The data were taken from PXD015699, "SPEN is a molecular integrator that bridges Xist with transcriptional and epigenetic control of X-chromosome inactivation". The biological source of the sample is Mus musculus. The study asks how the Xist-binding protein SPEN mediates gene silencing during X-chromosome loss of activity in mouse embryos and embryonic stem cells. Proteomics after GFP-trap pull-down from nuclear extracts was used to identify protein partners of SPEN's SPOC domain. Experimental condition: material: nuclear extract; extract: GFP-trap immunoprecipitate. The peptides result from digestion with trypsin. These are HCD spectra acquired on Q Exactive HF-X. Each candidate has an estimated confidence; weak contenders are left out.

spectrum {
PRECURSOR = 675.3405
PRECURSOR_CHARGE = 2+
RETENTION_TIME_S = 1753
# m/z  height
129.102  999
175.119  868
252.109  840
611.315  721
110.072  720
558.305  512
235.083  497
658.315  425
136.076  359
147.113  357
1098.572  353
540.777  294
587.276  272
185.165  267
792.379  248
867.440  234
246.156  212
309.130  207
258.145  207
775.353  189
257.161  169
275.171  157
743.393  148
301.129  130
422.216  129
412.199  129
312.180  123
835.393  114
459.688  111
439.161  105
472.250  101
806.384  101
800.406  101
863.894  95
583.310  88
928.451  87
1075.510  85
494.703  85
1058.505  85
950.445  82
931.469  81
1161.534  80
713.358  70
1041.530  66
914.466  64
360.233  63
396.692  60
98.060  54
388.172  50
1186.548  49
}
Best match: NHGLQNQPWQK [0.99]
Calculated mass: 1348.6636 Da; Matched intensity: 52%; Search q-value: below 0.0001; Observed mass: 1348.666 Da
Ion assignments: imm H = 110.072 | y1-H2O = 129.102 | y1 = 147.113 | b2-NH3 = 235.083 | b2 = 252.109 | y2-H2O = 257.161 | y2-NH3 = 258.145 | y2 = 275.171 | b3 = 309.130 | b7^2 = 396.692 | internal QPW = 412.199 | b4 = 422.216 | y4 = 558.305 | b7-NH3 = 775.353 | b7 = 792.379 | y6 = 800.406 | b9 = 1075.510 | y9 = 1098.572 | b10-NH3 = 1186.548